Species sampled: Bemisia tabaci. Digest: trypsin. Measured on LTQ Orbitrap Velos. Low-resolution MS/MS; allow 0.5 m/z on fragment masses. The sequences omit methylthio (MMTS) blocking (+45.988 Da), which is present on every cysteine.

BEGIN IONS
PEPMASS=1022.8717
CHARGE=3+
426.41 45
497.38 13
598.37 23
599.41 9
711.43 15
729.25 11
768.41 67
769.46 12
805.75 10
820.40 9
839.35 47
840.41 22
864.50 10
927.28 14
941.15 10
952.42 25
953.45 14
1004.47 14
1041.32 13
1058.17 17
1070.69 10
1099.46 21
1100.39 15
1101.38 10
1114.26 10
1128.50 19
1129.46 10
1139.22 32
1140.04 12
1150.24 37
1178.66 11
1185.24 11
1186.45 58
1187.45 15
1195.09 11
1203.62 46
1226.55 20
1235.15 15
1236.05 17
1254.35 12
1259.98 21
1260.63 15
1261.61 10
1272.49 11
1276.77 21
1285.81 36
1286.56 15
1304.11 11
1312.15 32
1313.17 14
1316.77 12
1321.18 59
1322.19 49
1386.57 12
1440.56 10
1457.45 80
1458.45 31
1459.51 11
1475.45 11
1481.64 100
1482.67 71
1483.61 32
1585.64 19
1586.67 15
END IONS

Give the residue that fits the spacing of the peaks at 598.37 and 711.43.
With a residue mass of 113.08, leucine or isoleucine (L/I) matches the gap of 113.06.

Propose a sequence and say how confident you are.
AAEYLLEHNSGSNAKPVVSFIAGLTAPPGR (0.99)

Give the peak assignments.
426.41  y4
497.38  y5 +A
598.37  y6 +T
711.43  y7 +L
768.41  y8 +G
839.35  y9 +A
952.42  y10 +I
1099.46  y11 +F
1186.45  y12 +S
1481.64  y15 +PVV
805.75  y16++ +K
1070.69  y22++
1139.22  y23++ +H
1203.62  y24++ +E
1259.98  y25++ +L
1316.77  y26++ +L
927.28  b8
1041.32  b9 +N
1128.50  b10 +S
1272.49  b12 +GS
1386.57  b13 +N
1457.45  b14 +A
729.25  b14++
1585.64  b15 +K
941.15  b18++ +PVV
1058.17  b20++ +SF
1150.24  b22++ +IA
1178.66  b23++ +G
1235.15  b24++ +L
1321.18  b26++ +TA
1440.56  b14-NH3
1276.77  b25-H2O++
1312.15  b26-H2O++
1285.81  b25++ or y13
599.41  y6 M+1
769.46  y8 M+1
840.41  y9 M+1
953.45  y10 M+1
1100.39  y11 M+1
1129.46  b10 M+1
1187.45  y12 M+1
1458.45  b14 M+1
1482.67  y15 M+1
1586.67  b15 M+1

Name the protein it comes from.
Succinate--CoA ligase [ADP/GDP-forming] subunit alpha, mitochondrial (BEMITA_LOCUS2425, A0A9P0F0A6), residues 248 to 277 (not unique: other genes encoding it, 1).

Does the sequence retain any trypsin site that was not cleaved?
No, none.

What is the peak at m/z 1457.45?
m/z 1457.45 corresponds to b14, i.e. the first 14 residues (AAEYLLEHNSGSNA), charge 1+.